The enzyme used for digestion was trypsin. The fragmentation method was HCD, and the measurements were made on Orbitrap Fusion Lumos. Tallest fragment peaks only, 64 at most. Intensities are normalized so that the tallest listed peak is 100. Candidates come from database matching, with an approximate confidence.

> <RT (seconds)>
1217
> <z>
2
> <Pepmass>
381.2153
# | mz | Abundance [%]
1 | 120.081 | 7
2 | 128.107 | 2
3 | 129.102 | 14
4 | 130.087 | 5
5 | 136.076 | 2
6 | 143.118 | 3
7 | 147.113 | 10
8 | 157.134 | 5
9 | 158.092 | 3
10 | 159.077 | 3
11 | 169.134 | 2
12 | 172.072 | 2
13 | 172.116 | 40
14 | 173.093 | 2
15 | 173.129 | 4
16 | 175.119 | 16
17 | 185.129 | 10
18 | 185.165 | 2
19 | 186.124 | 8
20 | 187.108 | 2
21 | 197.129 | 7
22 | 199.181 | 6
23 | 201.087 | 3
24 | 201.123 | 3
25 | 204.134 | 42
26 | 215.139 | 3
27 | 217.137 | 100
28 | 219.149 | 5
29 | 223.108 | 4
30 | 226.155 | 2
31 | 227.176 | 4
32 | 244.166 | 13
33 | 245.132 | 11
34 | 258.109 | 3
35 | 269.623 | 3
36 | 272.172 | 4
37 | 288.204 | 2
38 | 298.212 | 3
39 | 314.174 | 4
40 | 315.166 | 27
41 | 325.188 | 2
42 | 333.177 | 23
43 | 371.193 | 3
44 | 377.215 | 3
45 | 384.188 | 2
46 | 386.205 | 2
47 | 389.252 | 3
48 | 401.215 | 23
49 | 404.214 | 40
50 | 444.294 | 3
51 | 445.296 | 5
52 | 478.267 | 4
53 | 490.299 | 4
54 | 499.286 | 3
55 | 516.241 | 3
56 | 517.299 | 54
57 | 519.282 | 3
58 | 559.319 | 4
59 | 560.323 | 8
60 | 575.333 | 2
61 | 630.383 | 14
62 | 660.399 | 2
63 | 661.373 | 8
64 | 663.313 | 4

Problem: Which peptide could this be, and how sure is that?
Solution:
- MIIAEGK, probability 99%

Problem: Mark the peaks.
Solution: 217.137 [a2], 517.299 [y5], 204.134 [y2], 404.214 [y4], 315.166 [y3-H2O], 333.177 [y3], 630.383 [y6], 129.102 [y1-H2O], 245.132 [b2], 147.113 [y1], 185.129 [int. IA], 186.124 [y2-H2O], 199.181 [int. II-CO], 157.134 [int. IA-CO], 130.087 [y1-NH3], 227.176 [int. II], 298.212 [int. IIA], 201.087 [int. AE], 499.286 [y5-H2O], 258.109 [int. AEG], 371.193 [int. IAEG], 386.205 [y4-H2O], 173.093 [int. AE-CO], 187.108 [y2-NH3]

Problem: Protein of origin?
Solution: Zinc-finger protein (Moth_1192, Q2RJ83), residues 1 to 7; the same sequence is also encoded elsewhere (other genes: 1).